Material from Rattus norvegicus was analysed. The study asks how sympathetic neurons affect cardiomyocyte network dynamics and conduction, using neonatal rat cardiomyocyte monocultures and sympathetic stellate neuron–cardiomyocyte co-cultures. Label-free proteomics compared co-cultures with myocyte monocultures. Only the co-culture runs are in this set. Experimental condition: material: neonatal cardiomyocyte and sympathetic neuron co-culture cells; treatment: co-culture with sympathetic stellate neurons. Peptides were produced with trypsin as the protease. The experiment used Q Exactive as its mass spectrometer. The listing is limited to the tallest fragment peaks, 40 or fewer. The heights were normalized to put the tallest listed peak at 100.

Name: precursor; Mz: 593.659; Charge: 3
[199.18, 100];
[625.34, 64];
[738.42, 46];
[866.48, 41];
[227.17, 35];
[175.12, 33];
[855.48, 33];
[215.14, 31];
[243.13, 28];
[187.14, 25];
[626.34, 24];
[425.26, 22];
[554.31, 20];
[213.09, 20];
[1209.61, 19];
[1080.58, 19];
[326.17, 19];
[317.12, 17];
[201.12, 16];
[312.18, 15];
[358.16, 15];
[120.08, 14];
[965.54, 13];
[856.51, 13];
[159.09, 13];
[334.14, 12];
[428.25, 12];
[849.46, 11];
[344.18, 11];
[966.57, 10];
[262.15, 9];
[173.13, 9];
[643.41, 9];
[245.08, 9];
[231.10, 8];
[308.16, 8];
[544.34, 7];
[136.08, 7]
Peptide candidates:
* LLETLEDVQIAELHR [0.99]
Modifications: none; Calculated mass: 1777.9574 Da; Bonds covered: 11 of 14; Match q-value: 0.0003; Measured neutral mass: 1777.955 Da; Stretches of unproven order: E3-L5
Peaks accounted for: 199.18 -> a2, 625.34 -> y5, 738.42 -> y6, 866.48 -> y7, 227.17 -> b2, 175.12 -> y1, 215.14 -> int. TL, 243.13 -> int. LE, 187.14 -> int. TL-CO, 425.26 -> y3, 554.31 -> y4, 213.09 -> int. ET-H2O, 1209.61 -> y10, 1080.58 -> y9, 326.17 -> int. LET-H2O, 312.18 -> y2, 358.16 -> int. LED, 965.54 -> y8, 849.46 -> y7-NH3, 344.18 -> int. LET, 245.08 -> int. ED, 231.10 -> int. ET